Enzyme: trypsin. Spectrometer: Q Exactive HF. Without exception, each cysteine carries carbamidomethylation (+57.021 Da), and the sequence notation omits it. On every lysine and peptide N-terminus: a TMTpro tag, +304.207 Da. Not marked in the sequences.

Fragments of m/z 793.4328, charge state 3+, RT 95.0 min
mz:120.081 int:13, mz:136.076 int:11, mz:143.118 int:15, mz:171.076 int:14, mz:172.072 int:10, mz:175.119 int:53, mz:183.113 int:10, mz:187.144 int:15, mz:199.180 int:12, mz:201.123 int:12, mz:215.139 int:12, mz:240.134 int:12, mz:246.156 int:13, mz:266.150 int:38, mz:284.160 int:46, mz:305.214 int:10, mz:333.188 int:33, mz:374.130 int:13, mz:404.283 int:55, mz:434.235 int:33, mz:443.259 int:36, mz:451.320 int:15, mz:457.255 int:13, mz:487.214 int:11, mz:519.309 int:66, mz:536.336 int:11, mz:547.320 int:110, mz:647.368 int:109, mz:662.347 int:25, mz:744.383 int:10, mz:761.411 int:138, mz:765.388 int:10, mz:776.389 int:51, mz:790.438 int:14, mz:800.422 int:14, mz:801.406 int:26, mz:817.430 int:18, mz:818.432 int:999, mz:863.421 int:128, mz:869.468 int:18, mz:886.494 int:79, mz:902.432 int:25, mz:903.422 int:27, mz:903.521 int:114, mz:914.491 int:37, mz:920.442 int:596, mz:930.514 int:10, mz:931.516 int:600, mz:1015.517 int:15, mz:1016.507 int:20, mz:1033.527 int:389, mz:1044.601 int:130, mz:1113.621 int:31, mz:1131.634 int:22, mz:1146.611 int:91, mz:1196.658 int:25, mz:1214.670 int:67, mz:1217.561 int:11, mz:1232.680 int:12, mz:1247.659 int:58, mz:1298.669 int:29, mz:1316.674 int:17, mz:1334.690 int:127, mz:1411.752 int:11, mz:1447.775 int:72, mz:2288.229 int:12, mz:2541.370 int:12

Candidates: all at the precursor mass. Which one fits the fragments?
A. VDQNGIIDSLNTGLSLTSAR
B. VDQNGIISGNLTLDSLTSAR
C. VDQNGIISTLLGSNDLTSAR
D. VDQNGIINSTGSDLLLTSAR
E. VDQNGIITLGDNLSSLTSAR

Choice C (VDQNGIISTLLGSNDLTSAR). Matched fragment ions of the b and y series: 14 for A, 16 for B, 23 for C, 14 for D and 14 for E.

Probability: 0.99
Fragment annotation: 175.119 = y1; 246.156 = y2; 333.188 = y3; 434.235 = y4; 547.320 = y5; 662.347 = y6; 776.389 = y7; 863.421 = y8; 920.442 = y9; 1033.527 = y10; 1146.611 = y11; 1247.659 = y12; 1334.690 = y13; 1447.775 = y14; 404.283 = b1; 519.309 = b2; 647.368 = b3; 761.411 = b4; 818.432 = b5; 931.516 = b6; 1044.601 = b7; 1131.634 = b8; 1232.680 = b9; 902.432 = y9-H2O; 903.422 = y9-NH3; 1015.517 = y10-H2O; 1016.507 = y10-NH3; 1316.674 = y13-H2O; 744.383 = b4-NH3; 800.422 = b5-H2O; 801.406 = b5-NH3; 914.491 = b6-NH3; 1113.621 = b8-H2O; 1214.670 = b9-H2O; 790.438 = a5; 903.521 = a6; 172.072 = int. NG; 183.113 = int. IS-H2O; 187.144 = int. TL-CO; 201.123 = int. IS; 215.139 = int. TL; 374.130 = int. GSND; 305.214 = whole tag